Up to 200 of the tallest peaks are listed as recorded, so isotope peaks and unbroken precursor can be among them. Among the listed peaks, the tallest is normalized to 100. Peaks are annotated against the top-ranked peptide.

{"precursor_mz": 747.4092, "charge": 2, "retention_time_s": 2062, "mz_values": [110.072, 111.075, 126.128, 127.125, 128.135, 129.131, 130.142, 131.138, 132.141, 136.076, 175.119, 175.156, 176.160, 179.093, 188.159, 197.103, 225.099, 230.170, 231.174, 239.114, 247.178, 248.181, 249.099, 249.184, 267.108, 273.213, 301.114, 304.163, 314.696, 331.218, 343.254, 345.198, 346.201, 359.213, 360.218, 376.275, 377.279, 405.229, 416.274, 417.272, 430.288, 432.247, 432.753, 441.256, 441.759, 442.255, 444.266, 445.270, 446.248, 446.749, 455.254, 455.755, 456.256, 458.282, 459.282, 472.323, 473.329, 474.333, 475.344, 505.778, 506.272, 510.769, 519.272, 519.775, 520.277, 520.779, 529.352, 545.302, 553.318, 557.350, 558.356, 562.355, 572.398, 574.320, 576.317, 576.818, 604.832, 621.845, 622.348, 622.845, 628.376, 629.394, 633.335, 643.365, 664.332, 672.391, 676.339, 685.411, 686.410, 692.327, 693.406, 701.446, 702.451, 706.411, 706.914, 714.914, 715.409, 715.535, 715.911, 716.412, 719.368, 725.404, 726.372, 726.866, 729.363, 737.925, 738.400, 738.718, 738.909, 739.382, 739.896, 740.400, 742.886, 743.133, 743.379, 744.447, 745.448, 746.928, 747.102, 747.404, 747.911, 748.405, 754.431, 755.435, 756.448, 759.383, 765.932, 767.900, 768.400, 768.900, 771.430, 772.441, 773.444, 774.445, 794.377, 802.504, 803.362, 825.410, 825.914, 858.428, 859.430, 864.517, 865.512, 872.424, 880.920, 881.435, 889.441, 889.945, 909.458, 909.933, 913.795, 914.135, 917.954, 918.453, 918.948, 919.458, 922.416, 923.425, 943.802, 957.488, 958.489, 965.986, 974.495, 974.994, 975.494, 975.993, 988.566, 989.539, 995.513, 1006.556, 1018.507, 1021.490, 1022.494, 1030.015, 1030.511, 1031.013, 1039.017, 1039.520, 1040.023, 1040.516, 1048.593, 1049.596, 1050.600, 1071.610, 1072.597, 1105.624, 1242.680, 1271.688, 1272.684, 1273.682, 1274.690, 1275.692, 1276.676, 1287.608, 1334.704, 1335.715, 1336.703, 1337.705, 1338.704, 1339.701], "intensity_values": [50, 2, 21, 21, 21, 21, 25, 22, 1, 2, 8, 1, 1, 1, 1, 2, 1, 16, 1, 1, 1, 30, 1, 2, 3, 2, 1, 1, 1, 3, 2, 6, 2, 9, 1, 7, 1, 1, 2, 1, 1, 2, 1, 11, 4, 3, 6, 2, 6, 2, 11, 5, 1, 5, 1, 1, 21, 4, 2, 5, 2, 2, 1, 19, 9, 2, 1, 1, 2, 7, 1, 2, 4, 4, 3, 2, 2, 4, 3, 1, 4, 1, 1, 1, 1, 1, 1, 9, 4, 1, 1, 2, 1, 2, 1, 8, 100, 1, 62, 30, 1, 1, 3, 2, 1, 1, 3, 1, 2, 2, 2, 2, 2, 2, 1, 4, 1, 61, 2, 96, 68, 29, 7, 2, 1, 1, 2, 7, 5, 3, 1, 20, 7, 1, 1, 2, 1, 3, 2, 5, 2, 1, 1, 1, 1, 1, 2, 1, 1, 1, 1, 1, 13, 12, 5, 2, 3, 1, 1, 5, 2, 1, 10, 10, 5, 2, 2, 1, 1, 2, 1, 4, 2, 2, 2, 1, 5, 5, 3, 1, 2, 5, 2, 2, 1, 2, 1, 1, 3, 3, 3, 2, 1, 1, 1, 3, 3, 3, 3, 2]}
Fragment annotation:
ion	m/z
tag reporter	126.128
tag reporter	127.125
tag reporter	128.135
tag reporter	129.131
tag reporter	130.142
tag reporter	131.138
tag reporter isotope	132.141
intact tag	230.170
intact tag isotope	231.174
a(1)	331.218
b(1)	359.213
b(1) isotope	360.218
y(1)	376.275
y(1) isotope	377.279
y(2)	473.329
y(2) isotope	474.333
y(3)	572.398
a(3)	664.332
b(3)	692.327
y(4)	701.446
y(4) isotope	702.451
precursor-CH4SO^2+	715.409
precursor-CH4SO^2+ isotope	715.911
precursor-CH4SO^2+ 2nd isotope	716.412
precursor-H2O^2+	738.400
precursor^2+	747.404
precursor^2+ isotope	747.911
b(5)	922.416
b(5) isotope	923.425
b(6)-CH4SO	957.488
b(6)-CH4SO isotope	958.489
y(6)	988.566
b(6)	1021.490
b(6) isotope	1022.494
y(7)-CH4SO	1071.610
Match: (+229.16)-EM(+15.99)WTEVPK(+229.16) 0.90
Molecular formula: C62[13C]8H110N12[15N]2O19S
Bond coverage: 7 of 7
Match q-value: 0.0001
Order not fixed by the main ion series: none

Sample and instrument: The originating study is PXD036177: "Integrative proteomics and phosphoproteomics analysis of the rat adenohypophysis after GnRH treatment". Material from Rattus norvegicus was analysed. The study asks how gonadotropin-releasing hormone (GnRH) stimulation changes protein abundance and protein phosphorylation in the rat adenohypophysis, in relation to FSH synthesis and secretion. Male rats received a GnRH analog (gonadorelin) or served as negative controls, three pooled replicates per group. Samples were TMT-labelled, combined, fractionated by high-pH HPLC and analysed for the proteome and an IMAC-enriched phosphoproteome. Sample conditions: material: adenohypophysis; multiplexed conditions: negative control and GnRH (gonadorelin) treated. Protein cleavage by trypsin. For these measurements the instrument was Q Exactive HF and fragmentation was done by HCD.